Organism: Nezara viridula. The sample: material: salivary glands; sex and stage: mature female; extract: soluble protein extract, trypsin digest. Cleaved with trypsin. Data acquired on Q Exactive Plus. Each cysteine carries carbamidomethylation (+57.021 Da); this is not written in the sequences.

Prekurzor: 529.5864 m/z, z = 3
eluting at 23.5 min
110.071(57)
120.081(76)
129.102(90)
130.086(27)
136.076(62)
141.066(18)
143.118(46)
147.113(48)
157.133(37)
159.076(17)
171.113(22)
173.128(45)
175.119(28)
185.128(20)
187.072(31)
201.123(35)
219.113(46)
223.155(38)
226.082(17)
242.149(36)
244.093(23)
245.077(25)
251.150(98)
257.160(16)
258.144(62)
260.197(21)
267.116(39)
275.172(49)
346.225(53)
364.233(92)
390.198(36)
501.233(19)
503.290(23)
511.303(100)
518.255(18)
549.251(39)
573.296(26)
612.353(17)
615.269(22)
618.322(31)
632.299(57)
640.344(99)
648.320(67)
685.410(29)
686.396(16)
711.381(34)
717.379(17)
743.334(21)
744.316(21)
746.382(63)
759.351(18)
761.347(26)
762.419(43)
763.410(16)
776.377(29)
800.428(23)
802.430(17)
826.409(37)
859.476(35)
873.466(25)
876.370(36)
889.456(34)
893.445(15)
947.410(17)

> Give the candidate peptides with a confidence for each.
HLIFEADENQDQK
Probability correct: 99%

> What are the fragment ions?
immonium H = 110.071, immonium F = 120.081, y_1-H2O = 129.102, y_1-NH3 = 130.086, y_1 = 147.113, int. AD-CO = 159.076, int. AD = 187.072, a_2 = 223.155, int. EN-H2O = 226.082, int. EN = 244.093, int. DE = 245.077, b_2 = 251.150, y_2-H2O = 257.160, y_2-NH3 = 258.144, y_2 = 275.172, b_3-H2O = 346.225, b_3 = 364.233, y_3 = 390.198, y_4-NH3 = 501.233, b_4 = 511.303, y_4 = 518.255, a_5 = 612.353, y_5-NH3 = 615.269, y_5 = 632.299, b_5 = 640.344, b_6 = 711.381, y_6-H2O = 743.334, y_6-NH3 = 744.316, y_6 = 761.347, b_7 = 826.409, y_7 = 876.370, y_8 = 947.410

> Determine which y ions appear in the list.
y1, y2, y3, y4, y5, y6, y7 and y8.

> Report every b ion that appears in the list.
b2, b3, b4, b5, b6 and b7.